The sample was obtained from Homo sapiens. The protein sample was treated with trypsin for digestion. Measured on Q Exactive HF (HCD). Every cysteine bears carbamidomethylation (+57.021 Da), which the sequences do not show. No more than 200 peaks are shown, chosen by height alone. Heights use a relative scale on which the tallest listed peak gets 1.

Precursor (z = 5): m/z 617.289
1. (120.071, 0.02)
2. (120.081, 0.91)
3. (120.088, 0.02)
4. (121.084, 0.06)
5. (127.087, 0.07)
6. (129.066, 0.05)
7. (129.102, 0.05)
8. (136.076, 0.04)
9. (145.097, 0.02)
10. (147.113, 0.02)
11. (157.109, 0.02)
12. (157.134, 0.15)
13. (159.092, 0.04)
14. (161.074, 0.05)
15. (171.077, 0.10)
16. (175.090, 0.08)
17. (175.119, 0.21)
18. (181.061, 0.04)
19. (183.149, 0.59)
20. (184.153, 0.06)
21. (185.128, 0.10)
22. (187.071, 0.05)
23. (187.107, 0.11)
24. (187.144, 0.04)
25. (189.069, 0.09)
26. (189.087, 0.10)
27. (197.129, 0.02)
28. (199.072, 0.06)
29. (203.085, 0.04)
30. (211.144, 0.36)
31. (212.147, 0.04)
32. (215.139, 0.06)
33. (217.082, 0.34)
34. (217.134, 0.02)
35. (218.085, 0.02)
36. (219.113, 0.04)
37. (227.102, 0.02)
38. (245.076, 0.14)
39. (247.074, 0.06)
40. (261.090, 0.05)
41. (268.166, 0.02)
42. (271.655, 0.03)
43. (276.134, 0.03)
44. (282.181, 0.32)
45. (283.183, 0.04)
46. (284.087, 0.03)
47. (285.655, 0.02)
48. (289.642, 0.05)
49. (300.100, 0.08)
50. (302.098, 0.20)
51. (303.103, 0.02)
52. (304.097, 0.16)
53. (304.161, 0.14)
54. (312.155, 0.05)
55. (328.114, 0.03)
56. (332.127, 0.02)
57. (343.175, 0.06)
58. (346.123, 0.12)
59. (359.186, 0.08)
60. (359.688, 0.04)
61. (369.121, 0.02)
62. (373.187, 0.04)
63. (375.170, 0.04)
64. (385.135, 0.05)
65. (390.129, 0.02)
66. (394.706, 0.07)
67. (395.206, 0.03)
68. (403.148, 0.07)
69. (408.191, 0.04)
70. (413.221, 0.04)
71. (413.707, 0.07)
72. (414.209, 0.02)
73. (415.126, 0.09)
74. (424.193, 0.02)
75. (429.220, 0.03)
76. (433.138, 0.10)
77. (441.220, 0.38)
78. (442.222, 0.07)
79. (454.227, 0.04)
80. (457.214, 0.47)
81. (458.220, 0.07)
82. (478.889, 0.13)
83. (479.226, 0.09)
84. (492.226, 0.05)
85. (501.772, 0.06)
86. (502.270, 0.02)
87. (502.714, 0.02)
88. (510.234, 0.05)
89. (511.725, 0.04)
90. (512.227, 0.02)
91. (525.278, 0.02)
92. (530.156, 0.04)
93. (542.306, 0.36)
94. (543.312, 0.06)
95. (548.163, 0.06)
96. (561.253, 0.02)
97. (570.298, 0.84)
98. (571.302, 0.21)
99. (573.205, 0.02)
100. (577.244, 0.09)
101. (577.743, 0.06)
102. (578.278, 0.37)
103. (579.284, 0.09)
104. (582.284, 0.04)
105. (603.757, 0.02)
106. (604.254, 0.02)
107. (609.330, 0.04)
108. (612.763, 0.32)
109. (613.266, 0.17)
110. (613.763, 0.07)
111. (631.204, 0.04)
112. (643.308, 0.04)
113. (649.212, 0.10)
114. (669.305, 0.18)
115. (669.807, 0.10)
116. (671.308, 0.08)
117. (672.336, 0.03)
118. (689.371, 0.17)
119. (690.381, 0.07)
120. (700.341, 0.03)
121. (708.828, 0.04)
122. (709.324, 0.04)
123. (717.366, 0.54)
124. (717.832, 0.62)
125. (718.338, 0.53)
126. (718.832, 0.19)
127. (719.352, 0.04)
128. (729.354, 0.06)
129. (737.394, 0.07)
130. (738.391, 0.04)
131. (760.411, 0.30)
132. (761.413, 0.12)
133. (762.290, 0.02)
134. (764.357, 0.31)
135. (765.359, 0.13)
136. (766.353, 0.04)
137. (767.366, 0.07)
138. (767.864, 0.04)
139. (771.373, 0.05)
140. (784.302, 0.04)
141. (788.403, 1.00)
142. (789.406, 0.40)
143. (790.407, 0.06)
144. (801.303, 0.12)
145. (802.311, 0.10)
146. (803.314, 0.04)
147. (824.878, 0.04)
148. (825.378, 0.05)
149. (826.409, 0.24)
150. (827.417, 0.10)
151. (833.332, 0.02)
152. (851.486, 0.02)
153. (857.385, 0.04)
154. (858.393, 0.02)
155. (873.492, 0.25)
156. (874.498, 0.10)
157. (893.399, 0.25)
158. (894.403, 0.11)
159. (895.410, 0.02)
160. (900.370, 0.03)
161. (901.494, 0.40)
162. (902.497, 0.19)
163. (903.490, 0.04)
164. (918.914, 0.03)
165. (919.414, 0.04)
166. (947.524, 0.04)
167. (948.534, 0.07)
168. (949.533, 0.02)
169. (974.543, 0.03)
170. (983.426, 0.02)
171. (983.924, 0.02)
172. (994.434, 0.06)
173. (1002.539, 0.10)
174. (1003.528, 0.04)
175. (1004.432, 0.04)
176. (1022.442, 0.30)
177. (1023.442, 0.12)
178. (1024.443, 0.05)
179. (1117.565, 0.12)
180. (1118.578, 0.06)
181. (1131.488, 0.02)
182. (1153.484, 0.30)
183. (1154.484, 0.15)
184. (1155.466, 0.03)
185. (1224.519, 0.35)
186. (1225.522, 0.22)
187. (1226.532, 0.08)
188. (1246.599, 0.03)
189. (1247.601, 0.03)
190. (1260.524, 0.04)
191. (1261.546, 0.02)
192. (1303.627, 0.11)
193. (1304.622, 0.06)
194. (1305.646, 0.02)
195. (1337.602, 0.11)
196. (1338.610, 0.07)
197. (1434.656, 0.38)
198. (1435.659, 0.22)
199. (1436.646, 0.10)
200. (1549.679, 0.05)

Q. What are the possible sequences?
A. RGENLFAITDEGMDVPLAMEEWHHER (near certain)

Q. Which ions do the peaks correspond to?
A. 175.119: y1, 304.161: y2, 441.220: y3, 578.278: y4, 289.642: y4^2, 764.357: y5, 893.399: y6, 1022.442: y7, 511.725: y7^2, 1153.484: y8, 577.244: y8^2, 1224.519: y9, 612.763: y9^2, 1337.602: y10, 669.305: y10^2, 478.889: y11^3, 767.366: y12^2, 918.914: y15^2, 983.426: y16^2, 343.175: b3, 457.214: b4, 570.298: b5, 285.655: b5^2, 717.366: b6, 359.186: b6^2, 788.403: b7, 394.706: b7^2, 901.494: b8, 1002.539: b9, 501.772: b9^2, 1117.565: b10, 1246.599: b11, 1303.627: b12, 1434.656: b13, 717.832: b13^2, 1549.679: b14, 824.878: b15^2, 157.109: y1-H2O, 424.193: y3-NH3, 561.253: y4-NH3, 1004.432: y7-H2O, 502.714: y7-H2O^2, 603.757: y9-H2O^2, 700.341: b6-NH3, 771.373: b7-NH3, 643.308: b12-H2O^2, 708.828: b13-H2O^2, 709.324: b13-NH3^2, 429.220: a4, 542.306: a5, 689.371: a6, 760.411: a7, 873.492: a8, 974.543: a9, 157.134: int AI-CO, 161.074: int GM-CO, 175.090: int AM-CO, 183.149: int PL-CO, 185.128: int AI, 187.071: int GE, 187.144: int IT-CO, 189.069: int GM, 189.087: int TD-CO, 197.129: int VP, 199.072: int TD-H2O, 203.085: int AM, 211.144: int PL, 215.139: int IT, 217.082: int TD, 219.113: int FA, 245.076: int DE, 247.074: int MD, 261.090: int ME, 282.181: int PLA, 284.087: int DEG-H2O, 302.098: int DEG, 304.097: int GMD, 312.155: int DVP, 328.114: int TDE-H2O, 332.127: int AME, 346.123: int TDE, 390.129: int MEE, 403.148: int TDEG, 413.221: int PLAM, 433.138: int DEGM, 671.308: int PLAMEE, 120.081: imm F, 159.092: imm W, 121.084: imm F isotope, 184.153: int PL-CO isotope, 212.147: int PL isotope, 218.085: int TD isotope, 283.183: int PLA isotope, 303.103: int DEG isotope, 359.688: b6^2 isotope, 395.206: b7^2 isotope, 442.222: y3 isotope, 458.220: b4 isotope, 479.226: y11^3 isotope, 502.270: b9^2 isotope, 512.227: y7^2 isotope, 543.312: a5 isotope, 571.302: b5 isotope, 577.743: y8^2 isotope, 579.284: y4 isotope, 604.254: y9-H2O^2 isotope, 613.266: y9^2 isotope, 613.763: y9^2 2nd isotope, 669.807: y10^2 isotope, 718.338: b13^2 isotope, 761.413: a7 isotope, 765.359: y5 isotope, 767.864: y12^2 isotope, 789.406: b7 isotope, 790.407: b7 2nd isotope, 825.378: b15^2 isotope, 874.498: a8 isotope, 894.403: y6 isotope, 895.410: y6 2nd isotope, 902.497: b8 isotope, 919.414: y15^2 isotope, 983.924: y16^2 isotope, 1023.442: y7 isotope, 1024.443: y7 2nd isotope, 1118.578: b10 isotope, 1154.484: y8 isotope, 1225.522: y9 isotope, 1226.532: y9 2nd isotope, 1247.601: b11 isotope, 1304.622: b12 isotope, 1338.610: y10 isotope, 1435.659: b13 isotope

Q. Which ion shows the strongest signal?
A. mz=788.403; ion=b7; description=the first 7 residues (RGENLFA), charge 1+

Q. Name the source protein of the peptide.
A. Peptidase inhibitor 16 (PI16, Q6UXB8), residues 85 to 110.

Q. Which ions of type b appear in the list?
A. b3, b4, b5, b6, b7, b8, b9, b10, b11, b12, b13, b14 and b15.

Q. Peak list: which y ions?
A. y1, y2, y3, y4, y5, y6, y7, y8, y9, y10, y11, y12, y15 and y16.